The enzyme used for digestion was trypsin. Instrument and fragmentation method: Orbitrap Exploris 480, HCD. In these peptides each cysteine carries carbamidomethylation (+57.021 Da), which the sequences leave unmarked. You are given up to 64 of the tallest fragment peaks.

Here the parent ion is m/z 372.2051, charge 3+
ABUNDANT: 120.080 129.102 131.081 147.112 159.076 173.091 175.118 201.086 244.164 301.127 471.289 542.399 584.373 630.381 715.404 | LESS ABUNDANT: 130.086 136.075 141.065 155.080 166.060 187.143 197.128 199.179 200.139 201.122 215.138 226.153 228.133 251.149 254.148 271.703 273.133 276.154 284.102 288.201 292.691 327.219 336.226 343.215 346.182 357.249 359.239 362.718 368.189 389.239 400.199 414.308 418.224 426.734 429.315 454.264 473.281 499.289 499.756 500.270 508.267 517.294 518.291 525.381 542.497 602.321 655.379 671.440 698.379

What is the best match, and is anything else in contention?
VYHLENAIR
Confidence in the match: 0.99

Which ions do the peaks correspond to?
ion	m/z
y6	715.40
y1	175.12
y7^2	426.73
y2	288.20
imm(Y)	136.08
y4	473.28
y5	602.32
b3	400.20
y3	359.24
y8^2	508.27
y6-NH3	698.38
y8-NH3^2	499.76
y7-NH3^2	418.22

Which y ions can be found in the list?
y1, y2, y3, y4, y5, y6, y7 and y8.

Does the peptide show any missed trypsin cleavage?
It has none.